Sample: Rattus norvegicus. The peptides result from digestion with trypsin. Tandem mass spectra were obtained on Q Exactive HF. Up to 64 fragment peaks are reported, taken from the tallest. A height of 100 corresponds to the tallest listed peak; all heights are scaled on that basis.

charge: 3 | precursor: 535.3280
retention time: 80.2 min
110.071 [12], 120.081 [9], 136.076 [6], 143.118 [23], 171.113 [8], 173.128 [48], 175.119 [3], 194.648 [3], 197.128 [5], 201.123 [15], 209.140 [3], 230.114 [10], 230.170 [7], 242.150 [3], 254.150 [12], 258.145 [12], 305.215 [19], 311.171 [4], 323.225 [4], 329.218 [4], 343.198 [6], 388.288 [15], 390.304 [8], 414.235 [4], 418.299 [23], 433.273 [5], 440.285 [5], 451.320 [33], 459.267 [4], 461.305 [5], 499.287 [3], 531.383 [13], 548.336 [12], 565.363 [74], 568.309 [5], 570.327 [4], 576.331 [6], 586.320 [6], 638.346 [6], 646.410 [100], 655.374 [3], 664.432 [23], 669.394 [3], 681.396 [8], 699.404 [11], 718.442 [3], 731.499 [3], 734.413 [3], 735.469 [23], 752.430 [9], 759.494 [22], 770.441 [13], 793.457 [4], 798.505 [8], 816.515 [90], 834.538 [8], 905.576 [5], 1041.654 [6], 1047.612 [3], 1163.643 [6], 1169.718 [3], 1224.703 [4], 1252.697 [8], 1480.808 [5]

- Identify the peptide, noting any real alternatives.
  1. SLGVTQLAVAVNK(+304.21)	0.99

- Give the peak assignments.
  - a2, 173.128
- b2, 201.123
- internal-AVA, 242.150
- b3, 258.145
- intact tag, 305.215
- internal-TQL, 343.198
- internal-TQLA, 414.235
- y1, 451.320
- y2-NH3, 548.336
- y2, 565.363
- b6-H2O, 568.309
- b6, 586.320
- y3, 664.432
- b7-H2O, 681.396
- b7, 699.404
- y4-NH3, 718.442
- y4, 735.469
- b8-H2O, 752.430
- b8, 770.441
- y5, 834.538
- y6, 905.576

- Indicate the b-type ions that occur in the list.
  b2, b3, b6, b7 and b8.

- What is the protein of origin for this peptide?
  HBS1-like protein (Hbs1l, Q6AXM7), residues 390 to 402.

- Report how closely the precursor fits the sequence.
  m/z (calc) = 535.3283; error = -0.5 ppm.

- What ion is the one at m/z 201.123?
  The ion b2 accounts for m/z 201.123: the first 2 residues (SL), charge 1+.